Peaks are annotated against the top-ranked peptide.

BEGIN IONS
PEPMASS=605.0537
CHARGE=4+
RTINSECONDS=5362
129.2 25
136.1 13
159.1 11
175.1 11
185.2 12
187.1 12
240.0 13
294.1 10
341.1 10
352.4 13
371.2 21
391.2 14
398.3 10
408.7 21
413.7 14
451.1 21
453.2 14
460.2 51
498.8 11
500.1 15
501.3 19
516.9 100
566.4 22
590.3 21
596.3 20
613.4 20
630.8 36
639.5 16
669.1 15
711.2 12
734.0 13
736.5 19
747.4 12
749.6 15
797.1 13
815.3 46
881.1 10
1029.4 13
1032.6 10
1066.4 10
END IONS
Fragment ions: 371.2 y3 +HSK | 500.1 y4 +E | 613.4 y5 +L | 815.3 y7 +SD | 1029.4 y9 +TL | 453.2 b4 | 590.3 b5 +H | 352.4 b6 2+ +L | 460.2 b8 2+ +SE | 1032.6 b9 +L | 516.9 b9 2+ | 566.4 b10 2+ +V | 630.8 b11 2+ +E | 129.2 y1-H2O | 711.2 y6-NH3 | 736.5 b13-H2O 2+ | 596.3 y5-NH3 or b16-H2O 3+
Candidates, best first:
1. HLSDHLSELVEQTLSDLEHSK	firm
Mods: none | Molecular formula: C103H165N29O38 | Monoisotopic mass: 2416.1870 Da | Precursor mass error: -0.6 ppm | Intensity explained: 60% | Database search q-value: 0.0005 | Source protein: U5 small nuclear ribonucleoprotein 200 kDa helicase (snrnp200.S, A0A1L8GS40) | Taxon: Xenopus laevis | Measured neutral mass: 2416.186 Da | Order taken from the database: H1-D4, S7-E8, T13-L14, S15-D16, H19-K21

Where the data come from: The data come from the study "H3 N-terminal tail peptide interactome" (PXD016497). The sample material stems from Xenopus laevis. Experimental condition: material: egg extract; extract: biotinylated H3.3 N-terminal tail peptide pull-down, streptavidin beads. Proteolytic enzyme: trypsin. Acquisition details: instrument Orbitrap Fusion, fragmentation HCD. Fragment masses are of low resolution, good to about 0.5 m/z.